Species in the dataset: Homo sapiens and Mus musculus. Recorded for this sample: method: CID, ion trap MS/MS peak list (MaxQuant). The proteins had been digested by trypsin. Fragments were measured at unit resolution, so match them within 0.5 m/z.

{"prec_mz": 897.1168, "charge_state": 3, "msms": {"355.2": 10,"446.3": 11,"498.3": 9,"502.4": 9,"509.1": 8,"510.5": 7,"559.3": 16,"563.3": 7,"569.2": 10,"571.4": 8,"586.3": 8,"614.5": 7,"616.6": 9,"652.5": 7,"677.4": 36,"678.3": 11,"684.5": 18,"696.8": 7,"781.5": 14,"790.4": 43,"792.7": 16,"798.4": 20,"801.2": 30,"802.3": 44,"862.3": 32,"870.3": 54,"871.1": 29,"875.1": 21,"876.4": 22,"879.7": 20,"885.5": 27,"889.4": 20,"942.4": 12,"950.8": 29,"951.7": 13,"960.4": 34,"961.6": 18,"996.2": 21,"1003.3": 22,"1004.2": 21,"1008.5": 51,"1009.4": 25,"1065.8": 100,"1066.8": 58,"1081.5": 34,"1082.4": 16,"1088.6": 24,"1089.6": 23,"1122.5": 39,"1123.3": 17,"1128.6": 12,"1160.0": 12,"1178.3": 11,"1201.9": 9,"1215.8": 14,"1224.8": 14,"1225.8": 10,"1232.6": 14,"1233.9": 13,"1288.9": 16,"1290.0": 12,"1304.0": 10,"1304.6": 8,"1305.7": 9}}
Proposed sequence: [+57.0215]-IATLDMSSDQIAANLQAVINEVC[+57.0215]R [65%]
Neutral mass: 2688.329 Da
Fragment assignments: 563.3 y4 | 677.4 y5 | 790.4 y6 | 889.4 y7 | 960.4 y8 | 1088.6 y9 | 1224.8 y22(2+) | 571.4 b5 | 876.4 b8 | 1232.6 b11 | 652.5 b12(2+) | 801.2 b15(2+) | 1128.6 b21(2+) | 1178.3 b22(2+) | 1215.8 y22-H2O(2+) | 950.8 b18(2+) or y17(2+) | 678.3 y5 iso1 | 961.6 y8 iso1